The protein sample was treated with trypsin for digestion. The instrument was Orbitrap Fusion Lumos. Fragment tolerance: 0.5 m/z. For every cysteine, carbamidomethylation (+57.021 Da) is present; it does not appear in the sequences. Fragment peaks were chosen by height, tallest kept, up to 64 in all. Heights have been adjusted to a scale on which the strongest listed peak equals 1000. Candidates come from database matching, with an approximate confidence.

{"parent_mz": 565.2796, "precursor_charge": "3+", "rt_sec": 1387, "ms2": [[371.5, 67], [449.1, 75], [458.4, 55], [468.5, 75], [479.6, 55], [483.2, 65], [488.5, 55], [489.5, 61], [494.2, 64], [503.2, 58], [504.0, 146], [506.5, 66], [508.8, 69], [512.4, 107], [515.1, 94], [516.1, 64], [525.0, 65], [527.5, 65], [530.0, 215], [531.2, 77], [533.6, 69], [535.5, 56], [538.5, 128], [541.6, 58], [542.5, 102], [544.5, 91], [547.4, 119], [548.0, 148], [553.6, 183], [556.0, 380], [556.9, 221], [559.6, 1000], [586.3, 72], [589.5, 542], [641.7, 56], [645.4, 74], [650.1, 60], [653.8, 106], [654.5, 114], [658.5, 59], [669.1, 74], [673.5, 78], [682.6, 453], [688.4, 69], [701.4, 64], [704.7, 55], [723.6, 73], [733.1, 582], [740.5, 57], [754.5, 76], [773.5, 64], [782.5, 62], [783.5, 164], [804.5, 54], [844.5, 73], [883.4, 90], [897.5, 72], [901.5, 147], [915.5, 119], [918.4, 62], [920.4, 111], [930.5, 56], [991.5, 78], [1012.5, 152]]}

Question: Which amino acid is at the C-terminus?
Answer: That is arginine (R).

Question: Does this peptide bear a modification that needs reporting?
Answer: No, there is none to report.

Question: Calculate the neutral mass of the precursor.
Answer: In daltons, 1692.817, from (m/z − 1.00728) × 3.

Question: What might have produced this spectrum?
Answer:
1. QTTGEGNAGGYVVERR	firm, 99%

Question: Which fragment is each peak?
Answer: 504.0 y9 2+, 589.5 y11 2+, 653.8 y12 2+, 658.5 y5, 682.6 y13 2+ or b14 2+, 688.4 b7, 733.1 y14 2+, 783.5 y15 2+